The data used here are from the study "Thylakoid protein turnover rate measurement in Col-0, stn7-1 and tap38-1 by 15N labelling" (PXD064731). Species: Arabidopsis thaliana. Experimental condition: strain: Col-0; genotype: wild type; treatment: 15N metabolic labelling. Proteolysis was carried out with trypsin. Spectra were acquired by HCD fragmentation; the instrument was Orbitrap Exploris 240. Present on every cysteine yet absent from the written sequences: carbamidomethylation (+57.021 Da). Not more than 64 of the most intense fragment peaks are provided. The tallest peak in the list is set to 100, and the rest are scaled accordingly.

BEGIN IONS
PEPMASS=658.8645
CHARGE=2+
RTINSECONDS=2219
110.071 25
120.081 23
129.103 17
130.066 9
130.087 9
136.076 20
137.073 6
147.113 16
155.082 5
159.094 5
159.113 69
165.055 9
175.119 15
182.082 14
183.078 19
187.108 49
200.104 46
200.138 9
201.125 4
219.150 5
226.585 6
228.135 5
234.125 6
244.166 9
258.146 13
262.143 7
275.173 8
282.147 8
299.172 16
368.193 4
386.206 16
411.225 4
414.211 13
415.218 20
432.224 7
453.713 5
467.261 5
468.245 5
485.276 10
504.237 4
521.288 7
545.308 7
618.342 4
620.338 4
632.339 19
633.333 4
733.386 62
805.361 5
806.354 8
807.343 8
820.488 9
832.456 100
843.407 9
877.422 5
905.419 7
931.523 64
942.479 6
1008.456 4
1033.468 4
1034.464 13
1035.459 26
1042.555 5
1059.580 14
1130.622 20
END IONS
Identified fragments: 175.119 y1 +R, 432.224 y3 +QE, 545.308 y4 +L, 632.339 y5 +S, 733.386 y6 +T, 832.456 y7 +V, 931.523 y8 +V, 1059.580 y9 +Q, 1130.622 y10 +A, 187.108 b2 +SV, 258.146 b3 +A, 386.206 b4 +Q, 485.276 b5 +V, 414.211 y3-H2O, 1042.555 y9-NH3, 521.288 y9-H2O++, 368.193 b4-H2O, 467.261 b5-H2O, 468.245 b5-NH3, 159.113 a2, 200.104 AQ internal, 200.138 QV-CO internal, 201.125 VT internal, 228.135 QV internal, 299.172 VAQ internal
Assignment: SVAQVVTSLQER
ID confidence: 0.99
Not ruled out: -
Elemental formula: C55H97N17O20
Protein match: ATP synthase subunit alpha, chloroplastic (atpA, P56757)
Position in protein: 205-216
Taxon: Arabidopsis thaliana
Order not shown by the fragments: S1-V2, Q10-E11